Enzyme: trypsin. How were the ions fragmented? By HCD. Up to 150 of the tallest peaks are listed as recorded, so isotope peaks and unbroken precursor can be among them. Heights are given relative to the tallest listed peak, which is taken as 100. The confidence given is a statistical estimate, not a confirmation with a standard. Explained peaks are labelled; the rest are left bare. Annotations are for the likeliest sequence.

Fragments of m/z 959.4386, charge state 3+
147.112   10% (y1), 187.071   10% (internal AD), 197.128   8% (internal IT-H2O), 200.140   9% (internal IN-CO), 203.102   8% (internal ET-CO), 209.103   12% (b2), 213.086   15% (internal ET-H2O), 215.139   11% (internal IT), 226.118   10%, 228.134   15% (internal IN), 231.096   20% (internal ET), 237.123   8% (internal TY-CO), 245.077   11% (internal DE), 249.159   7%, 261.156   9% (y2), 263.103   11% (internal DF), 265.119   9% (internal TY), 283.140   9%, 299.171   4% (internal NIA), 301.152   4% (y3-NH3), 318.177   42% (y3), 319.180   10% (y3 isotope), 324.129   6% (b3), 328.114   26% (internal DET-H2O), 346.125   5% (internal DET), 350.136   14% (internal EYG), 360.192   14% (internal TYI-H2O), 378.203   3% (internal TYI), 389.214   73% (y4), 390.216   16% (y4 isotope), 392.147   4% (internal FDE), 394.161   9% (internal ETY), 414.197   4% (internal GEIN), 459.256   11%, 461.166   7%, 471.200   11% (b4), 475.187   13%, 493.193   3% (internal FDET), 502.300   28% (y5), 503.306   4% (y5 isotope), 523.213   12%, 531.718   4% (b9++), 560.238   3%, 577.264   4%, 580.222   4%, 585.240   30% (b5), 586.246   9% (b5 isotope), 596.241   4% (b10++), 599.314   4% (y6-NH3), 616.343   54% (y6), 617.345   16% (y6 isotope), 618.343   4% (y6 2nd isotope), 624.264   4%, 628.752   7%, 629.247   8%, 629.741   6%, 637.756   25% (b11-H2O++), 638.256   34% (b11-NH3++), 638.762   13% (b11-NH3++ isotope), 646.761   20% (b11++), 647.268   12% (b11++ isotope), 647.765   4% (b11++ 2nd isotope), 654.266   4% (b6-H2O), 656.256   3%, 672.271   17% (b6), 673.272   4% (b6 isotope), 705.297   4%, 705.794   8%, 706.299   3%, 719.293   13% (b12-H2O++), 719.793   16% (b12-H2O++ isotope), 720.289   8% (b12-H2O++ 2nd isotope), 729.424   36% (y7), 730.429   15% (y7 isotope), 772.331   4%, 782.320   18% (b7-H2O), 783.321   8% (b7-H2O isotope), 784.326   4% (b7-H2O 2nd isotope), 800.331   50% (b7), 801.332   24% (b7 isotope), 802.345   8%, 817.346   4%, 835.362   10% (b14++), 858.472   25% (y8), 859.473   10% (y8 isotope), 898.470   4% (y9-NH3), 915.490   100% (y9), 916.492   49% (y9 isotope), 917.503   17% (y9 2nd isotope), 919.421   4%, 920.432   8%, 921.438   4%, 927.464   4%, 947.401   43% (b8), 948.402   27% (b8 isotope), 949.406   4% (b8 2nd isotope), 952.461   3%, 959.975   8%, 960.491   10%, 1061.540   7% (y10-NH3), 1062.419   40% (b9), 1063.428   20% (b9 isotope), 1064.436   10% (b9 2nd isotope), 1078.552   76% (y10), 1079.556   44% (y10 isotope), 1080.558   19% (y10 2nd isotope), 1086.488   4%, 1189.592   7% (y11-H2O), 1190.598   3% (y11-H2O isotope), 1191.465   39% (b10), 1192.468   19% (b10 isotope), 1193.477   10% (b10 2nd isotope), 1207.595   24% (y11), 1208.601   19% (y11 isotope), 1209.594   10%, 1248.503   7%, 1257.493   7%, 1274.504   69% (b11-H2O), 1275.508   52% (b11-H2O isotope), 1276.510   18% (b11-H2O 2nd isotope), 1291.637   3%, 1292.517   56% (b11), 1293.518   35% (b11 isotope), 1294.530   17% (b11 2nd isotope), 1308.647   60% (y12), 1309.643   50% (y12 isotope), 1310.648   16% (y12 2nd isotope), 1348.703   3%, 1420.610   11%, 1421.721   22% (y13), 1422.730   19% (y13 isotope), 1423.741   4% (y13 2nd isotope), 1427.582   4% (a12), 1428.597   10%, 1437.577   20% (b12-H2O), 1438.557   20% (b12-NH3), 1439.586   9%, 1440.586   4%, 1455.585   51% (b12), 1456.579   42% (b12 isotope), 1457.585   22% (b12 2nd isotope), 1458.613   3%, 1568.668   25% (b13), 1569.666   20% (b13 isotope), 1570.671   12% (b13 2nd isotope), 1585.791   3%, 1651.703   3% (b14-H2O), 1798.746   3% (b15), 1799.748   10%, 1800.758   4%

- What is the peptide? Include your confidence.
  HADFNSQFDETYITEYGEINIAGNK (prob. 99%)

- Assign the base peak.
  The identity of the m/z 915.490 peak is y9: the last 9 residues (GEINIAGNK), charge 1+.

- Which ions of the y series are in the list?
  y1, y2, y3, y4, y5, y6, y7, y8, y9, y10, y11, y12 and y13.